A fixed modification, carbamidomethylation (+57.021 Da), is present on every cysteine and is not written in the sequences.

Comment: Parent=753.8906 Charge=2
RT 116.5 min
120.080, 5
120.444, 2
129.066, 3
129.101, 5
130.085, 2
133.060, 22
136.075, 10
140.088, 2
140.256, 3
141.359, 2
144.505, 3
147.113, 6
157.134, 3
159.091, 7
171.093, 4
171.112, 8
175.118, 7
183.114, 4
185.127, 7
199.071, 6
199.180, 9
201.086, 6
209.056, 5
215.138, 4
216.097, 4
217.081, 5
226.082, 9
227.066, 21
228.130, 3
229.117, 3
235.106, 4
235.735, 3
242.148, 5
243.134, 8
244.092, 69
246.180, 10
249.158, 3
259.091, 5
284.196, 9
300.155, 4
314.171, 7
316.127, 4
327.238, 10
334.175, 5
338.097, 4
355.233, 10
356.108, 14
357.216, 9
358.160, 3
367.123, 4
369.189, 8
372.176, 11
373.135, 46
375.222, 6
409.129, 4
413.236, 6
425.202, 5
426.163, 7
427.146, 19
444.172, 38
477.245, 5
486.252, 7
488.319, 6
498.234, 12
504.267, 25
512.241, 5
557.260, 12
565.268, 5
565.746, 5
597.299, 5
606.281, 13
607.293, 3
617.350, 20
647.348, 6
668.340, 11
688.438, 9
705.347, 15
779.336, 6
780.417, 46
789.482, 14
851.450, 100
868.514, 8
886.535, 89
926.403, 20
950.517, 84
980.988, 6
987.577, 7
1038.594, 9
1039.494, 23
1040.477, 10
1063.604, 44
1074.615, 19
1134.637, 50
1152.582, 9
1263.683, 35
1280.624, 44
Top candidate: DQEALVAYLEEVK
Probability: 99%
Modified residues: none
Theoretical neutral mass: 1505.7613 Da
Precursor error: +3.5 ppm
Intensity explained: 61%
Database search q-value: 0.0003
Order not shown by the fragments: D1-Q2
Ion assignments: {"147.113": "y1", "246.180": "y2", "375.222": "y3", "504.267": "y4", "617.350": "y5", "780.417": "y6", "851.450": "y7", "950.517": "y8", "1063.604": "y9", "1134.637": "y10", "1263.683": "y11", "244.092": "b2", "373.135": "b3", "444.172": "b4", "557.260": "b5", "129.101": "y1-H2O", "130.085": "y1-NH3", "357.216": "y3-H2O", "486.252": "y4-H2O", "226.082": "b2-H2O", "227.066": "b2-NH3", "356.108": "b3-NH3", "426.163": "b4-H2O", "427.146": "b4-NH3", "216.097": "a2", "157.134": "int. AL-CO", "171.112": "int. VA", "185.127": "int. AL", "201.086": "int. EA", "215.138": "int. LE-CO", "229.117": "int. EV", "235.106": "int. AY", "243.134": "int. LE", "259.091": "int. EE", "284.196": "int. ALV", "314.171": "int. EAL", "334.175": "int. VAY", "355.233": "int. ALVA", "358.160": "int. EEV", "372.176": "int. LEE", "413.236": "int. EALV", "136.075": "Y immonium"}

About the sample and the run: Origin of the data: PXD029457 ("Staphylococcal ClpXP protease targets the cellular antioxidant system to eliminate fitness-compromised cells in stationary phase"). The sample comes from Staphylococcus aureus. The peptides come from proteins digested with trypsin. Instrument: Orbitrap Fusion Lumos.